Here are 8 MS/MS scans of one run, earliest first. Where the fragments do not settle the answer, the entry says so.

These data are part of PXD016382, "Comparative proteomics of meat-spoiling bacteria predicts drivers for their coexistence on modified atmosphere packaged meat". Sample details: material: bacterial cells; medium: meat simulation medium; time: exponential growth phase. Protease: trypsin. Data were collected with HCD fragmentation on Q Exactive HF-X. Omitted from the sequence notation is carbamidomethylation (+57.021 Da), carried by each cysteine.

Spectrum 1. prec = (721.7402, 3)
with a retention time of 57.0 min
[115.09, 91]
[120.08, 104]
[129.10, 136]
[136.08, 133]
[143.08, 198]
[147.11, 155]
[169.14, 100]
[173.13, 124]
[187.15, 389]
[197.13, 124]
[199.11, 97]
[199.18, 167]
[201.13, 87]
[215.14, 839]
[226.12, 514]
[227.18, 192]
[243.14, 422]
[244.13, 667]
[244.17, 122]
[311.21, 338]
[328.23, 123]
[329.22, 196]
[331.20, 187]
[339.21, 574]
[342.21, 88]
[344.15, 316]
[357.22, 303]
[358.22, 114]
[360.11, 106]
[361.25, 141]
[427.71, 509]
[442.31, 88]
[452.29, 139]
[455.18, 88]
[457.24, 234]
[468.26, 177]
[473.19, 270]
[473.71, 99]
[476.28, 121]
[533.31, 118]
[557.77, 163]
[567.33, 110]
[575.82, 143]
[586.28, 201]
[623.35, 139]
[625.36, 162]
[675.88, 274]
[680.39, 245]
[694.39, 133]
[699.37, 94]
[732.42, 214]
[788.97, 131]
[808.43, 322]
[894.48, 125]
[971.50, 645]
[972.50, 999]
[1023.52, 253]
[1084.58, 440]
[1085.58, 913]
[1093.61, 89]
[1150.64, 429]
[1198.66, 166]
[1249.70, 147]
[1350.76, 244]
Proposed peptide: IEDDLLITVGGNEILVHSPK isolated at M+1 (0.99)
Share of listed intensity explained: 38%
Bonds covered: 13 of 19
Protein: Xaa-Pro peptidase family protein (RAK27_06660, A0AAW9JXH0)
Residues whose order the peaks leave open: I1-E2, G11-L15
Labelled peaks:
215.14: a(2)
226.12: y(4)-NH3(2+)
1150.64: y(11)
243.14: b(2)
344.15: int(DDL)
675.88: y(13)(2+)
473.19: b(4)
1350.76: y(13)
457.24: int(DDLL)
732.42: y(14)(2+)
586.28: b(5)
331.20: y(3)
468.26: y(4)
625.36: y(12)(2+)
147.11: y(1)
1249.70: y(12)
575.82: y(11)(2+)
129.10: y(1)-H2O
788.97: y(15)(2+)
328.23: int(LIT)
244.17: y(2)
567.33: y(5)
360.11: int(EDD)
699.37: b(6)
1093.61: y(10)
342.21: int(DLL)
455.18: b(4)-H2O

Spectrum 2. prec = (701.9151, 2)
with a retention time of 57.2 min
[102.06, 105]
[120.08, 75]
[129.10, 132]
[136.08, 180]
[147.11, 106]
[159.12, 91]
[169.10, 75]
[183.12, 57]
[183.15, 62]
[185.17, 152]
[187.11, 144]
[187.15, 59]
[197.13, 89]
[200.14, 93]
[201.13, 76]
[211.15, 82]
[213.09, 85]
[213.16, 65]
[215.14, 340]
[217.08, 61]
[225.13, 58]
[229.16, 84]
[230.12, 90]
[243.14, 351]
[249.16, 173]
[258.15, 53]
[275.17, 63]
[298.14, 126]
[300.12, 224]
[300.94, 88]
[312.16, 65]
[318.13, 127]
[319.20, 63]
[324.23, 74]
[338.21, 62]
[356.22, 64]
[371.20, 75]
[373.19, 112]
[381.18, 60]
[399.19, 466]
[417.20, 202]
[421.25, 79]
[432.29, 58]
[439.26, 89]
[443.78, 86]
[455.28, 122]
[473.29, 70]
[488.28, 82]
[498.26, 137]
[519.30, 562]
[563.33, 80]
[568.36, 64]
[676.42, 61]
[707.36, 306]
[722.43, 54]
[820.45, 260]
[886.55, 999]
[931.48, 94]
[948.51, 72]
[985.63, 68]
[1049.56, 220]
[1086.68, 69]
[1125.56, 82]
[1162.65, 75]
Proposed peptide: VSETVPIIMLTAK isolated at M+1 (0.99)
Share of listed intensity explained: 45%
Bonds covered: 9 of 12
Protein: Response regulator transcription factor (RAK27_01165, A0AAW9K1J1)
Residues whose order the peaks leave open: V1-S2, P6-I7, T11-A12
Labelled peaks:
886.55: y(8)
399.19: b(4)-H2O
300.12: int(SET-H2O)
417.20: b(4)
187.11: b(2)
498.26: b(5)-H2O
129.10: y(1)-H2O
318.13: int(SET)
298.14: b(3)-H2O
455.28: int(PIIM)
147.11: y(1)
102.06: imm. E
200.14: y(2)-H2O
159.12: a(2)
443.78: y(8)(2+)
563.33: y(5)
201.13: y(2)-NH3
169.10: b(2)-H2O
324.23: int(PII)
1086.68: y(10)
985.63: y(9)
568.36: int(PIIML)
319.20: y(3)
676.42: y(6)
432.29: y(4)

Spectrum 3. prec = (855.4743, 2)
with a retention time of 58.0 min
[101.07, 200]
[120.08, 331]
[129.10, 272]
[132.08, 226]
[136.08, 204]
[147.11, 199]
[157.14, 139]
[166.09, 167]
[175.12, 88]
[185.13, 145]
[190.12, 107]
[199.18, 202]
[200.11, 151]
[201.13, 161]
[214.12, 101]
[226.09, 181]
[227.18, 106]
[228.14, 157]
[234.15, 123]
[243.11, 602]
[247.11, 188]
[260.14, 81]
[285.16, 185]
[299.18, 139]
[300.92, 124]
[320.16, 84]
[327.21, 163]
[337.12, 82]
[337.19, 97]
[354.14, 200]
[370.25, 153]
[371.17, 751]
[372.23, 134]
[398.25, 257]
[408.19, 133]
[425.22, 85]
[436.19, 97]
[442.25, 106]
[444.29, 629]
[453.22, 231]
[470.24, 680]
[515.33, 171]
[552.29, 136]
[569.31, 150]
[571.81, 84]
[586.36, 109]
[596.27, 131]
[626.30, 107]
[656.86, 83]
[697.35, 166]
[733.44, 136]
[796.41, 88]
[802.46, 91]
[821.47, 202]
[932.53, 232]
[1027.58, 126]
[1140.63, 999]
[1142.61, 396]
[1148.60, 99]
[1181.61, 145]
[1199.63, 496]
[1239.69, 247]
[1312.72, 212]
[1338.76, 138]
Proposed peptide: NQQVVPFYFAAPISK isolated at M+1 (0.99)
Share of listed intensity explained: 58%
Bonds covered: 10 of 14
Protein: 3-dehydroquinate synthase N-terminal domain-containing protein (RAK27_17520, A0AAW9JXV6)
Residues whose order the peaks leave open: N1-Q2, P6-Y8, P12-I13
Labelled peaks:
1140.63: y(10)
371.17: b(3)
470.24: b(4)
444.29: y(4)
243.11: b(2)
120.08: imm. F
129.10: y(1)-H2O
1239.69: y(11)
453.22: b(4)-NH3
136.08: imm. Y
354.14: b(3)-NH3
101.07: imm. Q
147.11: y(1)
226.09: b(2)-NH3
515.33: y(5)
697.35: int(PFYFAA)
327.21: int(QVV)
201.13: int(IS)
228.14: int(QV)
569.31: b(5)
1338.76: y(12)
552.29: b(5)-NH3
733.44: y(7)
234.15: y(2)
586.36: y(6)
626.30: int(PFYFA)
442.25: a(4)
796.41: b(7)-NH3

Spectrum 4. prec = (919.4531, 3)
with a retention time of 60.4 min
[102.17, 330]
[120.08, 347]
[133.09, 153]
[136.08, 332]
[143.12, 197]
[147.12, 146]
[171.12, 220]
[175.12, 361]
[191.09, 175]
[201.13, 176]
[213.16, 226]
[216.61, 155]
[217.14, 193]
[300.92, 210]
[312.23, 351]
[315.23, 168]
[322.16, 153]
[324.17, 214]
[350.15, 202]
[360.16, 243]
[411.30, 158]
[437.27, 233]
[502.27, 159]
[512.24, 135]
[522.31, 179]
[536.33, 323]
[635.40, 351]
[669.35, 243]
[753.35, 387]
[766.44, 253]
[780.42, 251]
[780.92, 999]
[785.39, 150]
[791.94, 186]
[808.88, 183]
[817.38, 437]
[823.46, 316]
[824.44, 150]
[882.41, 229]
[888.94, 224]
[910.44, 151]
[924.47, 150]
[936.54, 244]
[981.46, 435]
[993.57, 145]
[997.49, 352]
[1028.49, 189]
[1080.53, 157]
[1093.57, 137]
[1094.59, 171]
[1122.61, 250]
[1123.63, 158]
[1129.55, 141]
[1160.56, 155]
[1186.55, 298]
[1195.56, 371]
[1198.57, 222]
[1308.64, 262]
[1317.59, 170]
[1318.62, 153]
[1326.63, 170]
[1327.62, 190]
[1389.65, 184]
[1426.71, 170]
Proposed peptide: VSHIVVMGIGEPFDNYDNVM(+15.99)SFLR isolated at M+1 (0.90)
Share of listed intensity explained: 37%
Bonds covered: 14 of 23
Protein: Probable dual-specificity RNA methyltransferase RlmN (rlmN, A0AAW9K3E4)
Residues whose order the peaks leave open: V1-H3, I4-V5, P12-F13, D14-N15, D17-V19, S21-L23
Labelled peaks:
817.38: y(13)(2+)
175.12: y(1)
997.49: y(8)
312.23: int(IVV)
635.40: b(6)
120.08: imm. F
136.08: imm. Y
536.33: b(5)
823.46: b(8)
766.44: b(7)
1122.61: b(11)
936.54: b(9)
360.16: int(PFD)
669.35: y(5)
324.17: b(3)
1389.65: y(11)
808.88: y(13)-NH3(2+)
522.31: y(4)
1160.56: y(9)
785.39: y(13)-CH4SO(2+)
993.57: b(10)

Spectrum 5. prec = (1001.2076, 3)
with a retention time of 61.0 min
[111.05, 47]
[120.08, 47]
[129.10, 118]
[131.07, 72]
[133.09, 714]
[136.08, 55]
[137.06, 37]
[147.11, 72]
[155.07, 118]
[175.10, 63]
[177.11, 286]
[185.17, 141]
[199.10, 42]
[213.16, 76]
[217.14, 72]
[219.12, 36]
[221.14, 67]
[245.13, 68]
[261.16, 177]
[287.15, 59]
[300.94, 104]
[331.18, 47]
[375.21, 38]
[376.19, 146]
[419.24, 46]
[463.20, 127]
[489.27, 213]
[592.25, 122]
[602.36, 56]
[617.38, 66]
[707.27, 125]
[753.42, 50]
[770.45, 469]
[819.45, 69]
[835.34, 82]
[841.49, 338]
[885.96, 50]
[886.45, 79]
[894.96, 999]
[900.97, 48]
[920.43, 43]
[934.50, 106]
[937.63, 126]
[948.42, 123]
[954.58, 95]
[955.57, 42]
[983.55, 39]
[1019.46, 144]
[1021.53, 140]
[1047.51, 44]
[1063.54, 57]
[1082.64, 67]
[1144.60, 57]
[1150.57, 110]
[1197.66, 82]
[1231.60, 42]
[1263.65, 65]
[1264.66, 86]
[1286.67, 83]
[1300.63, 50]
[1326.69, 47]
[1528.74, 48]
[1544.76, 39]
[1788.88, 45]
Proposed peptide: LKGIDFLAQGTLYTDVIESGTDTAQTIK isolated at M+3 (0.50); LKGIDFLAQ(+0.98)GTLYTDVIESGTDTAQTIK isolated at M+2 (0.05)
A deamidated peptide is hard to tell from a heavier isotope of the unmodified one.
Labelled peaks for the first candidate:
770.45: b(7)-NH3
841.49: b(8)-NH3
1021.53: y(10)
129.10: y(1)-H2O
1150.57: y(11)
934.50: y(9)
147.11: y(1)
136.08: imm. Y
120.08: imm. F

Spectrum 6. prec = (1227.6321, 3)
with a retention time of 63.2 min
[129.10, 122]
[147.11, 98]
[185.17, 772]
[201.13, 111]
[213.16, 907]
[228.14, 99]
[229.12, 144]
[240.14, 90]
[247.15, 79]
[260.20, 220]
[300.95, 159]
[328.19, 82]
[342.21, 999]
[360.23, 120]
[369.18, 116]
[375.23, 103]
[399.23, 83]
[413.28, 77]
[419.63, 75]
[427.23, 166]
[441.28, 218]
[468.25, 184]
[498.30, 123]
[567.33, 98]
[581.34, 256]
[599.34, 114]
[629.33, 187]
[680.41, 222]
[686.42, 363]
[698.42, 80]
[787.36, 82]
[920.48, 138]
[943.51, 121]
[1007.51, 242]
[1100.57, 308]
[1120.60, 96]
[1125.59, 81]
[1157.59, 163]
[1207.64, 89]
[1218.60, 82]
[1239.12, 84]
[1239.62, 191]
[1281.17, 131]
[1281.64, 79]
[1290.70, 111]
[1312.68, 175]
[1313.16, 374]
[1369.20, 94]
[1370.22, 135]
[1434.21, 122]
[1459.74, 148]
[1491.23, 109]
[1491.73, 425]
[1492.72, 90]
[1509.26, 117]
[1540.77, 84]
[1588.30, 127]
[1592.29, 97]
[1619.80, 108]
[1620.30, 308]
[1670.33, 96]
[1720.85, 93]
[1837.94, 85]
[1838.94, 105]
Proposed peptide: IVEVGTVDEIFYNPQHPYTWGLISSM(+15.99)PTLDIK isolated at M+2 (0.70); IVEVGTVDEIFYN(+0.98)PQHPYTWGLISSM(+15.99)PTLDIK isolated at M+1 (0.25)
A deamidated peptide is hard to tell from a heavier isotope of the unmodified one.
Protein: ABC transporter ATP-binding protein (RAK27_07305, A0AAW9JT72)
Labelled peaks for the first candidate:
342.21: b(3)
213.16: b(2)
185.17: a(2)
1491.73: y(25)(2+) isotope
686.42: y(6)
1100.57: y(19)(2+)
1620.30: y(28)(2+) isotope
581.34: b(6)-H2O
1007.51: y(9)
680.41: b(7)-H2O
260.20: y(2)
441.28: b(4)
1239.62: y(21)(2+) isotope
1312.68: y(22)(2+)
427.23: int(PTLD)
1157.59: y(20)(2+)
1459.74: y(13)-NH3
229.12: int(VE)
920.48: y(8)
498.30: b(5)
129.10: y(1)-H2O
599.34: b(6)
201.13: int(TV)
1290.70: y(12)
1491.23: y(25)(2+)
1619.80: y(28)(2+)
1838.94: y(16) isotope
375.23: y(3)
147.11: y(1)
1120.60: y(10)
1369.20: y(23)(2+)
1837.94: y(16)
1239.12: y(21)(2+)
1540.77: y(26)(2+)
1125.59: y(20)-CH4SO(2+)
698.42: b(7)
413.28: a(4)

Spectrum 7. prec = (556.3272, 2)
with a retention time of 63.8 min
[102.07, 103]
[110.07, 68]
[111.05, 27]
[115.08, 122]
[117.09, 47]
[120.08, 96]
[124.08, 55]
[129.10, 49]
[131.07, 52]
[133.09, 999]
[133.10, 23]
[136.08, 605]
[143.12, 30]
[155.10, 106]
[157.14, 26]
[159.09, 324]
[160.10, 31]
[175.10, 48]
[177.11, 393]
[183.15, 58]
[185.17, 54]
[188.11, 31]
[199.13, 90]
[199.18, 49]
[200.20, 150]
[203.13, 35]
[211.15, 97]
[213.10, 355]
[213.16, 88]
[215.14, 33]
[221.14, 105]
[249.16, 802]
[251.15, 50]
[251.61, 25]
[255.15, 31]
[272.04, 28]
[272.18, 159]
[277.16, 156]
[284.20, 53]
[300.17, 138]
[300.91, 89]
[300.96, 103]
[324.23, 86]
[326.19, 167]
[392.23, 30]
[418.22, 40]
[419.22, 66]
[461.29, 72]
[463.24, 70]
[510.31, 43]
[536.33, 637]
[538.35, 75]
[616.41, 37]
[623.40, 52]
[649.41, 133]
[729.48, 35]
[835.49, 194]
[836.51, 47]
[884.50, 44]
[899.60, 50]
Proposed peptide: YIWLPILHG (0.98)
Share of listed intensity explained: 54%
Bonds covered: 5 of 8
Protein: Coproporphyrin III ferrochelatase (hemH, A0AAW9JRX7)
Residues whose order the peaks leave open: Y1-I2, P5-I6, H8-G9
Labelled peaks:
249.16: a(2)
536.33: y(5)
136.08: imm. Y
213.10: y(2)
159.09: imm. W
835.49: y(7)
326.19: y(3)
272.18: int(IW-CO)
277.16: b(2)
300.17: int(IW)
649.41: y(6)
211.15: int(LP)
324.23: int(LPI)
461.29: int(PILH)
463.24: b(3)
110.07: imm. H
183.15: int(LP-CO)
251.15: int(LH)
510.31: int(IWLP)
160.10: imm. W isotope

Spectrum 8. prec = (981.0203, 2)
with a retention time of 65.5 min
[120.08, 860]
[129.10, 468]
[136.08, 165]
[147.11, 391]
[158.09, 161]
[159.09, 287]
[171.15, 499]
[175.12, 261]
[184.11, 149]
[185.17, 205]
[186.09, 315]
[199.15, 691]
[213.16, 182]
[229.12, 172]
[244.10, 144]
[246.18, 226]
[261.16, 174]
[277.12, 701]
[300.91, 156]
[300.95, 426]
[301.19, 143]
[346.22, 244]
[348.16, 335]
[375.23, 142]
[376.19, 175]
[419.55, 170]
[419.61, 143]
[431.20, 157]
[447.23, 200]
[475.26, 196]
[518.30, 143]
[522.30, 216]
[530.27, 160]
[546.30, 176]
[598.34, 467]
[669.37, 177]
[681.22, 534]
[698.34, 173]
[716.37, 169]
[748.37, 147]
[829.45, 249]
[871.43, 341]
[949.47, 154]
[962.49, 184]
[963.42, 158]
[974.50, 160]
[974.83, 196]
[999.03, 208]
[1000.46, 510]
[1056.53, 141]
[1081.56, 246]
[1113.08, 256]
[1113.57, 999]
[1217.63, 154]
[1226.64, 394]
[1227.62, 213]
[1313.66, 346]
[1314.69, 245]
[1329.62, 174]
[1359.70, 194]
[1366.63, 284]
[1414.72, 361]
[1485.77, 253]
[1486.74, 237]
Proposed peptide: VVFEATSLIESDFFEVK isolated at M+1 (0.99)
Share of listed intensity explained: 54%
Bonds covered: 14 of 16
Protein: Pentapeptide repeat-containing protein (RAK27_06300, A0AAW9JRW8)
Residues whose order the peaks leave open: S11-D12
Labelled peaks:
1113.57: y(9)
120.08: imm. F
277.12: int(FE)
199.15: b(2)
1000.46: y(8)
171.15: a(2)
129.10: y(1)-H2O
1226.64: y(10)
147.11: y(1)
1414.72: y(12)
1313.66: y(11)
871.43: y(7)
348.16: int(FEA)
1485.77: y(13)
829.45: b(8)-H2O
346.22: b(3)
246.18: y(2)
522.30: y(4)
447.23: int(VFEA)
475.26: b(4)
669.37: y(5)
546.30: b(5)
376.19: int(VFE)
229.12: int(EV)
716.37: b(7)-H2O
375.23: y(3)